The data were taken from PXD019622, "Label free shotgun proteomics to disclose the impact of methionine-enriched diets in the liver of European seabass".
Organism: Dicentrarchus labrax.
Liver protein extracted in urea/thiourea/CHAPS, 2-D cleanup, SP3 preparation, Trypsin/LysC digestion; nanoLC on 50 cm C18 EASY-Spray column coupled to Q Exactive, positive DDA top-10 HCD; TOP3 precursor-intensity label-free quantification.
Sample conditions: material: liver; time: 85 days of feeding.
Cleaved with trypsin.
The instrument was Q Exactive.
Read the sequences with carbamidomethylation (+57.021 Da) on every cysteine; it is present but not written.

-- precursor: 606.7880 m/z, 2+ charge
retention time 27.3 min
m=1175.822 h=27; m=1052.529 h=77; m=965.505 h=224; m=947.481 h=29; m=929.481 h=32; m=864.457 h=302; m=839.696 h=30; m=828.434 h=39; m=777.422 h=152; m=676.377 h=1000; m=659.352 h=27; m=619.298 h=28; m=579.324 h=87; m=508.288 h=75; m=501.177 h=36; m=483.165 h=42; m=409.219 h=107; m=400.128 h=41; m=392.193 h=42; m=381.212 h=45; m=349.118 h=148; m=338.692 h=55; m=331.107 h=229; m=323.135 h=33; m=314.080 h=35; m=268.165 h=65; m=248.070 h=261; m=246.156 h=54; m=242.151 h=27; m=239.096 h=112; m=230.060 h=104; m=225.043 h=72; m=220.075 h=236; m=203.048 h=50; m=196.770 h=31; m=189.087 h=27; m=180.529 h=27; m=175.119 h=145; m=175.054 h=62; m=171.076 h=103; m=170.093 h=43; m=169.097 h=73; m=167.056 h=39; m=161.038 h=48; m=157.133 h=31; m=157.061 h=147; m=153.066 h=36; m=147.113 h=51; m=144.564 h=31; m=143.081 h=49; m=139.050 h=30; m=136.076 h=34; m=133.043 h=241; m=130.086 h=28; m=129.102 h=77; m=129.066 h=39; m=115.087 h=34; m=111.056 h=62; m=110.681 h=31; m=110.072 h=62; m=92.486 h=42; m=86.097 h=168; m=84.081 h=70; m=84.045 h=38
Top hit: CSTSTPAVYAR
Certainty: 99%
Modified residues: only the fixed ones
Formula: C50H81N15O18S
Theoretical neutral mass: 1211.5605 Da
Matched intensity: 66%
Bond coverage: 10 of 10
Residues whose order the peaks leave open: none
Matched peaks:
133.043	a1+
136.076	imm(Y)
169.097	internal PA
171.076	internal ST-H2O
175.119	y1+
189.087	internal ST
220.075	a2+
230.060	b2-H2O+
246.156	y2+
248.070	b2+
268.165	internal PAV
331.107	b3-H2O+
338.692	y6++
349.118	b3+
392.193	y3-NH3+
409.219	y3+
508.288	y4+
579.324	y5+
659.352	y6-NH3+
676.377	y6+
777.422	y7+
864.457	y8+
965.505	y9+
1052.529	y10+